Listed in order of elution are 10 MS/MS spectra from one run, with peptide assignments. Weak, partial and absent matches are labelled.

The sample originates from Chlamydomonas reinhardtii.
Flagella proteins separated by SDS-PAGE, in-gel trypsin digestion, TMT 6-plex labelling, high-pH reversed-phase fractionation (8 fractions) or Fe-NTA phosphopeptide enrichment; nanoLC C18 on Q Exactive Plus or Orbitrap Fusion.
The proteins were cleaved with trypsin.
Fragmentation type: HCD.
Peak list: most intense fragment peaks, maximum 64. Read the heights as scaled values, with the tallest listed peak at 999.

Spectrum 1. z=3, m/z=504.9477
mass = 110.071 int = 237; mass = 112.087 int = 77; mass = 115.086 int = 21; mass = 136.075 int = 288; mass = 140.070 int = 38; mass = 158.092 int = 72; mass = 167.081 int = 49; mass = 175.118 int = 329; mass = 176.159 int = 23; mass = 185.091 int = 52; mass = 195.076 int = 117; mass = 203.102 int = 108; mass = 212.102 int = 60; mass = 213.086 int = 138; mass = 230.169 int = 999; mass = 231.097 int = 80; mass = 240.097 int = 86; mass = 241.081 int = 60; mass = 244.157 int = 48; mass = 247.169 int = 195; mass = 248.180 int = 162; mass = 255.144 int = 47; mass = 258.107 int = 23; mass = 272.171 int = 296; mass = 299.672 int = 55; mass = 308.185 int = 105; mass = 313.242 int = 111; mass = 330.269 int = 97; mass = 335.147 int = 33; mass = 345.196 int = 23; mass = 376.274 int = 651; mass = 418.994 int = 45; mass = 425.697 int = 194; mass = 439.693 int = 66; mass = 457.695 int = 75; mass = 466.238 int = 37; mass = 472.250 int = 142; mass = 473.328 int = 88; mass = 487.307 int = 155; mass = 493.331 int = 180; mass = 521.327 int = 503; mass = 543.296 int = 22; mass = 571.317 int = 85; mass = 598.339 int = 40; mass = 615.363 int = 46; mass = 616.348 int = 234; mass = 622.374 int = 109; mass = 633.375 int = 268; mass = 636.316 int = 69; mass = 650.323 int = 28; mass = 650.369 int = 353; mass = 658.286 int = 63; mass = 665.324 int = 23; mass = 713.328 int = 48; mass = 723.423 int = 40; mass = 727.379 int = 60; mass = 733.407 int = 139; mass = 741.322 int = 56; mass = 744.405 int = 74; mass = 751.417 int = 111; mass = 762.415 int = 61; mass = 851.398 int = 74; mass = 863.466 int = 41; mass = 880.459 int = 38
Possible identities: {"K(+229.16)YETEQEK(+229.16)": "medium, 80%", "another sequence or form": "very low, 20%"}
Fragment assignments: 376.274 (y1 +K(+229.16)), 633.375 (y3 +QE), 762.415 (y4 +E), 863.466 (y5 +T), 521.327 (b2 +K(+229.16)Y), 650.369 (b3 +E), 751.417 (b4 +T), 880.459 (b5 +E), 487.307 (y2-H2O), 244.157 (y2-H2O²⁺), 615.363 (y3-H2O), 616.348 (y3-NH3), 308.185 (y3-H2O²⁺), 744.405 (y4-H2O), 733.407 (b4-H2O), 330.269 (a1), 493.331 (a2), 622.374 (a3), 723.423 (a4), 203.102 (int(ET-CO)), 213.086 (int(ET-H2O)), 231.097 (int(ET)), 240.097 (int(EQ-H2O)), 258.107 (int(EQ)), 136.075 (Y immonium), 230.169 (cleaved tag)

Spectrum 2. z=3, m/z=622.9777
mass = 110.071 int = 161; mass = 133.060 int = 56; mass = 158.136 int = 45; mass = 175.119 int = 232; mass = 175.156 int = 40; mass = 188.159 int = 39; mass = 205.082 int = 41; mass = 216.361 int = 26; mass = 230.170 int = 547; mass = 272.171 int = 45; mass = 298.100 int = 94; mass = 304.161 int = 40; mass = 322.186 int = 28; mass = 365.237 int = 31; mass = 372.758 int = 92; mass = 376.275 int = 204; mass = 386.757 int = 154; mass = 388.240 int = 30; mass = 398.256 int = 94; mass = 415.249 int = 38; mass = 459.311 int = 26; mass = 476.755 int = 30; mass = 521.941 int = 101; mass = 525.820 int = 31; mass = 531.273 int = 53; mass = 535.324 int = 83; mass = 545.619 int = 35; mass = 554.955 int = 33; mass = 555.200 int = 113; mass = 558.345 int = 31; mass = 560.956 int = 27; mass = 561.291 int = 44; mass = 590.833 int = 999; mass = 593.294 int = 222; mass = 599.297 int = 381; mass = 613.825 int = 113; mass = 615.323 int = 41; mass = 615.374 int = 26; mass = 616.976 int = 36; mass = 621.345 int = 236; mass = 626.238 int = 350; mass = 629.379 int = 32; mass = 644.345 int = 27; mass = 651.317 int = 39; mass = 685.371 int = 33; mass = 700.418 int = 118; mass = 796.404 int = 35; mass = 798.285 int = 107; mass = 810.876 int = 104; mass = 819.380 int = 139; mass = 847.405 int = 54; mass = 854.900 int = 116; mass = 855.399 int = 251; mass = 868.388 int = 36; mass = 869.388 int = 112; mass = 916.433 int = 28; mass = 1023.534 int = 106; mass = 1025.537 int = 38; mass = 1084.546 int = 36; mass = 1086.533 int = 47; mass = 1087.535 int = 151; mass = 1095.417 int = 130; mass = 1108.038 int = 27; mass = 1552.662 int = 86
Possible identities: {"(+229.16)-GQK(+229.16)PAEGDGAAEADA with a sodium ion in place of a proton (+21.982 Da); the site is not settled": "fairly high, 90%"}
From protein: threonine--tRNA ligase (CHLRE_06g273300v5, A0A2K3DNH7) | Organism: Chlamydomonas reinhardtii
Fragment assignments: 205.082 (y2 +DA), 626.238 (y7), 798.285 (y9 +GD), 1095.417 (y12 +PAE), 415.249 (b2 +(+229.16)-GQ), 386.757 (b3²⁺ +K(+229.16)), 535.324 (b6²⁺ +PAE), 621.345 (b8²⁺ +GD), 685.371 (b10²⁺ +GA), 796.404 (b12²⁺ +AE(+21.98)), 616.976 (precursor-H2O³⁺), 230.170 (cleaved tag)

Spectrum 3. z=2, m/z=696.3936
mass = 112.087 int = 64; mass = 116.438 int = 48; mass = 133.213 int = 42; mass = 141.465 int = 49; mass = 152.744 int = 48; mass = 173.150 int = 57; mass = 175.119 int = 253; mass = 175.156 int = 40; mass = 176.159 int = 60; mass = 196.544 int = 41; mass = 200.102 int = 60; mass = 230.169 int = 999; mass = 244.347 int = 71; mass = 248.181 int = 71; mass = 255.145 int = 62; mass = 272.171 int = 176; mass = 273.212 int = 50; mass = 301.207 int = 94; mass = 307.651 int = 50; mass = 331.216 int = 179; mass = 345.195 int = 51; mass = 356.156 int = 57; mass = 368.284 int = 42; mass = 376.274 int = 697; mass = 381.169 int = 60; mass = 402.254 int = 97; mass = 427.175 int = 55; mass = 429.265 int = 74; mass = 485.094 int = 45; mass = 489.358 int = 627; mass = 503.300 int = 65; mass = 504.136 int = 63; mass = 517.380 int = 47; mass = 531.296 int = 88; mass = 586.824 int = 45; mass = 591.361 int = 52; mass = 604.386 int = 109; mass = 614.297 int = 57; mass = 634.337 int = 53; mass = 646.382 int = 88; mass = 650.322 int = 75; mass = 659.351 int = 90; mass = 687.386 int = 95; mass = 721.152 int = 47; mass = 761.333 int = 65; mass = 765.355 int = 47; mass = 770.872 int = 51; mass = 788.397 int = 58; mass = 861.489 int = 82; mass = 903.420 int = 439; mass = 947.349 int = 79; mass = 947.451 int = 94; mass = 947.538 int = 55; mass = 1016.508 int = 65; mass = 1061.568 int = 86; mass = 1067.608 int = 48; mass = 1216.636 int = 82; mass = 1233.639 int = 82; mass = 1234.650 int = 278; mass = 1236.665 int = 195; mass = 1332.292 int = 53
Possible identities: {"(+229.16)-TAEQQ(+0.98)DLK(+229.16)": "fairly high, 95%", "(+229.16)-TAEQ(+0.98)QDLK(+229.16)": "very low, 5%"}
The doubt is over which residue is modified.
Mods: a TMT 6/10/11-plex tag on the N-terminus, deamidation on Q5 and a TMT 6/10/11-plex tag on K8 | Precursor error: +1.2 ppm | Intensity explained: 53% | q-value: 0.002 | Order not fixed by the main ion series: none
Fragment assignments (top candidate): 376.274 (y1 +K(+229.16)), 489.358 (y2 +L), 604.386 (y3 +D), 861.489 (y5 +QQ(+0.98)), 1061.568 (y7 +AE), 331.216 (b1 +(+229.16)-T), 402.254 (b2 +A), 531.296 (b3 +E), 659.351 (b4 +Q), 788.397 (b5 +Q(+0.98)), 903.420 (b6 +D), 1016.508 (b7 +L), 503.300 (a3), 687.386 (precursor-H2O²⁺), 230.169 (cleaved tag)

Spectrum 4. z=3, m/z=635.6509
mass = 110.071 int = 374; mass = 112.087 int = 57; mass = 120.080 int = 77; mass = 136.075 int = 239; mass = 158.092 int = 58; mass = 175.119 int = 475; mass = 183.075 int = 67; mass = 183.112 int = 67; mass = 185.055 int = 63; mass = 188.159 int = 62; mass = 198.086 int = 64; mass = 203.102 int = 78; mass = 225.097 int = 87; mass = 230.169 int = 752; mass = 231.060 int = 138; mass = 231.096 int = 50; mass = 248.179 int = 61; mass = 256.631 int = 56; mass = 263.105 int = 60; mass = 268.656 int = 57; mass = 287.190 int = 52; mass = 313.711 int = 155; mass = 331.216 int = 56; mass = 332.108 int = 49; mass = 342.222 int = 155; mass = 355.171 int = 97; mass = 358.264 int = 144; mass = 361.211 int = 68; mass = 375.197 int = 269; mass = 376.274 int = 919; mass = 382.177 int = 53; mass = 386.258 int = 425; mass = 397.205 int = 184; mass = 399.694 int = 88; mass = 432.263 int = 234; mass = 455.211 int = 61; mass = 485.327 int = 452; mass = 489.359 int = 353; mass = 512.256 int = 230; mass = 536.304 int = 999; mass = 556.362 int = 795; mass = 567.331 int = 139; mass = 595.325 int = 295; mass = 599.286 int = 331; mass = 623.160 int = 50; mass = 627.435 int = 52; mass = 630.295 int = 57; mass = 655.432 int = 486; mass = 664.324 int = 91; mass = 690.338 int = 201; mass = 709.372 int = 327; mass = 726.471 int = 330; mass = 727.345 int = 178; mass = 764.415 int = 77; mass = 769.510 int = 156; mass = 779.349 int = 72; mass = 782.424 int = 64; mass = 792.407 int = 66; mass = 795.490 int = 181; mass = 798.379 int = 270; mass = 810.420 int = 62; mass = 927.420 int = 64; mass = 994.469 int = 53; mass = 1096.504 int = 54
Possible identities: {"(+229.16)-TTYNTTN(+0.98)DEVC(+57.02)K(+229.16)": "fairly high, 85%", "another sequence or form": "very low, 15%"}
Mods: a TMT 6/10/11-plex tag on the N-terminus, deamidation on N7, carbamidomethylation on C11 and a TMT 6/10/11-plex tag on K12 | Precursor error: +3.7 ppm | Intensity explained: 37% | From protein: Flagellar associated protein (CHLRE_16g654150v5, A0A2K3CT22) | Organism: Chlamydomonas reinhardtii | Order not fixed by the main ion series: N7-D8, E9-V10
Fragment assignments: 376.274 (y1 +K(+229.16)), 536.304 (y2 +C(+57.02)), 268.656 (y2²⁺), 764.415 (y4 +EV), 994.469 (y6 +N(+0.98)D), 331.216 (b1 +(+229.16)-T), 432.263 (b2 +T), 595.325 (b3 +Y), 709.372 (b4 +N), 810.420 (b5 +T), 358.264 (y1-H2O), 779.349 (y11-NH3²⁺), 792.407 (b5-H2O), 567.331 (a3), 782.424 (a5), 332.108 (int(TN(+0.98)D)), 136.075 (Y immonium), 230.169 (cleaved tag)

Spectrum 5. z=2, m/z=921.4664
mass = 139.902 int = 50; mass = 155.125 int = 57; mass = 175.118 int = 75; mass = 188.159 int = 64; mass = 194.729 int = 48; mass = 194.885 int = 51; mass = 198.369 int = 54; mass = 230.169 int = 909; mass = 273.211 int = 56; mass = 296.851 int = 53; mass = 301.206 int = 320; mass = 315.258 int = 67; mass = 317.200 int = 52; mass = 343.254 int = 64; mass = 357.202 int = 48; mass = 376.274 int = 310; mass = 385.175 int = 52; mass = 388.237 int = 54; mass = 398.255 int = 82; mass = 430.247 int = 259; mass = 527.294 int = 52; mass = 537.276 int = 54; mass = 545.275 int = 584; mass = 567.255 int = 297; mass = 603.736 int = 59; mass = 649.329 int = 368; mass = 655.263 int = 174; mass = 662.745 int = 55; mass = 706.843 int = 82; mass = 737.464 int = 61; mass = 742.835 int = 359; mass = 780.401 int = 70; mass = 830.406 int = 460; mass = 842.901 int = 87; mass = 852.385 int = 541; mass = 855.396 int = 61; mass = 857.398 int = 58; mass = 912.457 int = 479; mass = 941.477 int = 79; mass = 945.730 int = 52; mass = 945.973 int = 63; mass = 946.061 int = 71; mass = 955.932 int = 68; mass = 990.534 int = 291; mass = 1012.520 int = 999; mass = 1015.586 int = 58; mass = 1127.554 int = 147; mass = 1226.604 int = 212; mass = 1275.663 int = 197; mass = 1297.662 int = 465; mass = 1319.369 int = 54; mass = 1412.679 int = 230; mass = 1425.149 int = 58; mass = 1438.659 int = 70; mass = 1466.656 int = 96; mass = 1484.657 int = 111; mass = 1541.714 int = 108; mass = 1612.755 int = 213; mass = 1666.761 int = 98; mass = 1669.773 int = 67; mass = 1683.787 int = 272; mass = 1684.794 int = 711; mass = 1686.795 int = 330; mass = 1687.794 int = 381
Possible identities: {"(+229.16)-AEDAVDAAAASNEK(+229.16) and a sodium ion in place of a proton (+21.982 Da), position not fixed by the fragments": "fairly high, 90%"}
From protein: Fungal lipase-type domain-containing protein (CHLRE_09g390615v5, A0A2K3DE56) | Organism: Chlamydomonas reinhardtii
Fragment assignments: 376.274 (y1 +K(+229.16)), 527.294 (y2 +E(+21.98)), 941.477 (y7), 1012.520 (y8 +A), 1127.554 (y9 +D), 1226.604 (y10 +V), 1297.662 (y11 +A), 649.329 (y11²⁺), 1412.679 (y12 +D), 706.843 (y12²⁺), 1541.714 (y13 +E), 301.206 (b1 +(+229.16)-A), 430.247 (b2 +E), 545.275 (b3 +D), 830.406 (b6 +AVD), 1466.656 (b13), 273.211 (a1), 1438.659 (a13), 912.457 (precursor-H2O²⁺), 230.169 (cleaved tag)

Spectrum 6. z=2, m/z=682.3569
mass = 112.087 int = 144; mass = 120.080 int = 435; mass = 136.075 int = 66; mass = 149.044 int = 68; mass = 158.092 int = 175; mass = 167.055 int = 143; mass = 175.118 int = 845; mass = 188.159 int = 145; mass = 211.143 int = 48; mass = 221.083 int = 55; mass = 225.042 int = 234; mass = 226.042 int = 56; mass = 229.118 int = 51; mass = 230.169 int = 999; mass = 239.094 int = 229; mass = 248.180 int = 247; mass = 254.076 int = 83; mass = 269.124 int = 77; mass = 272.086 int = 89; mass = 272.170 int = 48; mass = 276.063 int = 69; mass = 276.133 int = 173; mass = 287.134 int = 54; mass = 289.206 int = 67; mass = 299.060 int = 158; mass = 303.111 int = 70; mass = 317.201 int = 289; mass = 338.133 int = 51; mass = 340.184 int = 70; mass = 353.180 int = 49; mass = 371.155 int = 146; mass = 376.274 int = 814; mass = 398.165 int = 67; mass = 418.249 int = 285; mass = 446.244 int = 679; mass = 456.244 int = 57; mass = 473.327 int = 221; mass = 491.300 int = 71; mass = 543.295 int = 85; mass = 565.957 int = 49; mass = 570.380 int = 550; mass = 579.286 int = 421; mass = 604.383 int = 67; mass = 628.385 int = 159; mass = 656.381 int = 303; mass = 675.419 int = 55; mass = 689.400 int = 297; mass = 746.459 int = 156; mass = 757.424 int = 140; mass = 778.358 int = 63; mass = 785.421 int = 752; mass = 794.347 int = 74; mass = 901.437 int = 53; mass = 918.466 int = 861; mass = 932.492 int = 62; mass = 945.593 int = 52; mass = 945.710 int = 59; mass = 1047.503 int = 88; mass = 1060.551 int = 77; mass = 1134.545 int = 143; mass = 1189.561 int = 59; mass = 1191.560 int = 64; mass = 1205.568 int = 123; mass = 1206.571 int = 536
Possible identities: {"(+229.16)-SEPLEFQQ(+0.98)R": "high, 99%"}
Mods: a TMT 6/10/11-plex tag on the N-terminus and deamidation on Q8 | Precursor error: +0.7 ppm | Intensity explained: 56% | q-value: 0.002 | From protein: Uncharacterized protein (CHLRE_01g015850v5, A8HPK6) | Organism: Chlamydomonas reinhardtii | Order not fixed by the main ion series: none
Fragment assignments: 175.118 (y1 +R), 579.286 (y4 +FQQ(+0.98)), 918.466 (y7 +PLE), 1047.503 (y8 +E), 317.201 (b1 +(+229.16)-S), 446.244 (b2 +E), 543.295 (b3 +P), 656.381 (b4 +L), 785.421 (b5 +E), 932.492 (b6 +F), 1060.551 (b7 +Q), 158.092 (y1-NH3), 287.134 (y2-NH3), 901.437 (y7-NH3), 289.206 (a1), 418.249 (a2), 628.385 (a4), 757.424 (a5), 211.143 (int(PL)), 276.133 (int(FQ)), 340.184 (int(EPL)), 112.087 (R-NH3 immonium), 120.080 (F immonium), 230.169 (cleaved tag)

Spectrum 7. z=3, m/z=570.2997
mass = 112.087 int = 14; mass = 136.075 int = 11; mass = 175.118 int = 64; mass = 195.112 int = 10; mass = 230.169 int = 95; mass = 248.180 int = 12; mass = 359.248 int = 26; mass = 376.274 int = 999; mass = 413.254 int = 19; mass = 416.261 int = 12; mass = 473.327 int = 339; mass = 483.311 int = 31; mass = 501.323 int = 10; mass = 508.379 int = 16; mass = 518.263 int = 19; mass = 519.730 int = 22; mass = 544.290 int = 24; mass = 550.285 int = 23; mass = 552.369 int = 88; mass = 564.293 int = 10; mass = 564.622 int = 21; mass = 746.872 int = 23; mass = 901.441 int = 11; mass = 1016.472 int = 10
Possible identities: {"(+229.16)-NAELEDDVAGLRR, carrying a sodium ion in place of a proton (+21.982 Da) at an undetermined site": "low, 40%", "another sequence or form": "low, 60%"}
Fragment assignments: 175.118 (y1 +R), 501.323 (y4 +GLR), 544.290 (b3 +(+229.16)-NAE), 901.441 (b6 +LED), 483.311 (y4-H2O), 564.293 (precursor-H2O³⁺), 564.622 (precursor-NH3³⁺), 112.087 (R-NH3 immonium), 230.169 (cleaved tag)

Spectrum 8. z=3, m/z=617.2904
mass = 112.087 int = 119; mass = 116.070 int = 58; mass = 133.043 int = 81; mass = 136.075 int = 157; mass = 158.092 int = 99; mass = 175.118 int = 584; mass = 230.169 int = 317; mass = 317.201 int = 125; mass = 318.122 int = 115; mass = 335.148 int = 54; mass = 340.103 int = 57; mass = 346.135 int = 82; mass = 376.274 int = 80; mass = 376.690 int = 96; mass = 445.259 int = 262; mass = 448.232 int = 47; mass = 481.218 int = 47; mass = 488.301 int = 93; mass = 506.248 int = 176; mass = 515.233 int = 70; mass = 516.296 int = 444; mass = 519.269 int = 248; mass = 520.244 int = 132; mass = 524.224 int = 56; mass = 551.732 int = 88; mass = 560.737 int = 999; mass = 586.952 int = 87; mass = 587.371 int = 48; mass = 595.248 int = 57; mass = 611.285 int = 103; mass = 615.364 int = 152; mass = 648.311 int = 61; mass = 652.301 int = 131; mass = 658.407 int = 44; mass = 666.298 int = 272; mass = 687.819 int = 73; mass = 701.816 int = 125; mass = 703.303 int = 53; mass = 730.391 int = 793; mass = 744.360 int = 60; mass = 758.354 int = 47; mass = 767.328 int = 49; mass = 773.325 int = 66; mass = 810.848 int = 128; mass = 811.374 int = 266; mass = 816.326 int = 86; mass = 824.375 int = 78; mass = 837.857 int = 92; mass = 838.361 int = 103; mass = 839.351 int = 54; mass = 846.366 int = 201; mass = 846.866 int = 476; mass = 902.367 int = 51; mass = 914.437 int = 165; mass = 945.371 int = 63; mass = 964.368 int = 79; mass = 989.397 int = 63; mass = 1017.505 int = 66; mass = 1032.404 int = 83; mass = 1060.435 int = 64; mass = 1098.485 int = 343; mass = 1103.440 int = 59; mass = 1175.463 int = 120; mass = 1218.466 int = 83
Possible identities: {"(+229.16)-SQAVDASEYEALC(+57.02)R + a sodium ion in place of a proton (+21.982 Da) (site open)": "fairly high, 90%"}
Fragment assignments: 175.118 (y1 +R), 335.148 (y2 +C(+57.02)), 448.232 (y3 +L), 519.269 (y4 +A), 648.311 (y5 +E), 811.374 (y6 +Y), 1098.485 (y9 +ASE), 703.303 (y12²⁺ +AVD(+21.98)), 767.328 (y13²⁺ +Q), 317.201 (b1 +(+229.16)-S), 445.259 (b2 +Q), 516.296 (b3 +A), 615.364 (b4 +V), 158.092 (y1-NH3), 318.122 (y2-NH3), 1218.466 (y10-NH3), 488.301 (a3), 587.371 (a4), 611.285 (precursor-H2O³⁺), 112.087 (R-NH3 immonium), 133.043 (C(cam) immonium), 136.075 (Y immonium), 230.169 (cleaved tag)

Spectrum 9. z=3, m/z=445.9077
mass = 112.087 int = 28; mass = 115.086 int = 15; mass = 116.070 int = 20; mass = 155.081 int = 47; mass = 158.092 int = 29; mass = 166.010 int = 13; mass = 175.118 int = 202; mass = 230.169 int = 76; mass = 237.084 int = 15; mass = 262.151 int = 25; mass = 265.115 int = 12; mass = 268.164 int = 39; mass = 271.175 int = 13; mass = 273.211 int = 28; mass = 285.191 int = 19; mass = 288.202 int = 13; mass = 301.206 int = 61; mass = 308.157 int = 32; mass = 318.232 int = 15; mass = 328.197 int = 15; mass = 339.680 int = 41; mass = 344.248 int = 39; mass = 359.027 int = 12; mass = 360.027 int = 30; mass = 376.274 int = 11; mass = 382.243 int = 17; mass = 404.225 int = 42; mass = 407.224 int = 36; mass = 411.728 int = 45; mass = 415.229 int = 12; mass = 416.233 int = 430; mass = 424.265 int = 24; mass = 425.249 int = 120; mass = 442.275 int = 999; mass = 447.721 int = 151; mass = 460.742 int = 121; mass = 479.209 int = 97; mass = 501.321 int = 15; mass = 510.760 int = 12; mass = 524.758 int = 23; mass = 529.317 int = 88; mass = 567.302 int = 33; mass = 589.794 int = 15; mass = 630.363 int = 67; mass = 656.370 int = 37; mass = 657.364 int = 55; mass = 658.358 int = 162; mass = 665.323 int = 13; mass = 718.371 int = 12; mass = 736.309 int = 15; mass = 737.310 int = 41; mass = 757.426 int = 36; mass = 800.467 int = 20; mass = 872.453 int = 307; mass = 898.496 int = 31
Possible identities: unknown

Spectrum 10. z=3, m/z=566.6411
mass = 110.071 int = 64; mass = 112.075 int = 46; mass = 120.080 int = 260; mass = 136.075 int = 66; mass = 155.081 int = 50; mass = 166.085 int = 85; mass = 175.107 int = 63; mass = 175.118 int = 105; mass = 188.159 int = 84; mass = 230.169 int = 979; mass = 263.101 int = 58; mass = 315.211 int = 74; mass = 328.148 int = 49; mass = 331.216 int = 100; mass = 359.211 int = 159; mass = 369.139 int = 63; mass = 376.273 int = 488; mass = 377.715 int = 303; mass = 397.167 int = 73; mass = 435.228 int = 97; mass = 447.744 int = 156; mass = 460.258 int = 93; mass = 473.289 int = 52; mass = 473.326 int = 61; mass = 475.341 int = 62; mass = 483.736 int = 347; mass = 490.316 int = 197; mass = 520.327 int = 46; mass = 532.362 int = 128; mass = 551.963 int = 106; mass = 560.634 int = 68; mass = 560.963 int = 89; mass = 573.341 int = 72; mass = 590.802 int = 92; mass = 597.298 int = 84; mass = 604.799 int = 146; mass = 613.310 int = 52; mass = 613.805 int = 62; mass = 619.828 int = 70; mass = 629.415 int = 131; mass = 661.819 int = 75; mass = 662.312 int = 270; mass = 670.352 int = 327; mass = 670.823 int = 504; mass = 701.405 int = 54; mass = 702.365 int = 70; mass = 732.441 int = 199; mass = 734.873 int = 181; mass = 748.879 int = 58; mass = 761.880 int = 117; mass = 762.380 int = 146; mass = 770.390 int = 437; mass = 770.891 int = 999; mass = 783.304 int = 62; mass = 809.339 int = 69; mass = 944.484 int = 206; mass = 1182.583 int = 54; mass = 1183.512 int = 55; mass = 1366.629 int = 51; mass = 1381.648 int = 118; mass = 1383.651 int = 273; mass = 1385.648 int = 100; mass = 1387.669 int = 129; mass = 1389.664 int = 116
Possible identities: {"(+229.16)-ETLQQDLENK(+229.16) and a sodium ion in place of a proton (+21.982 Da), position not fixed by the fragments": "fairly high, 90%"}
From protein: Dynein gamma chain, flagellar outer arm (ODA2, Q39575) | Organism: Chlamydomonas reinhardtii
Fragment assignments: 376.273 (y1 +K(+229.16)), 490.316 (y2 +N), 732.441 (y4 +LE), 435.228 (y5²⁺ +D(+21.98)), 619.828 (y8²⁺ +LQQ), 670.352 (y9²⁺ +T), 359.211 (b1 +(+229.16)-E), 460.258 (b2 +T), 573.341 (b3 +L), 701.405 (b4 +Q), 473.289 (y2-NH3), 331.216 (a1), 560.634 (precursor-H2O³⁺), 560.963 (precursor-NH3³⁺), 230.169 (cleaved tag)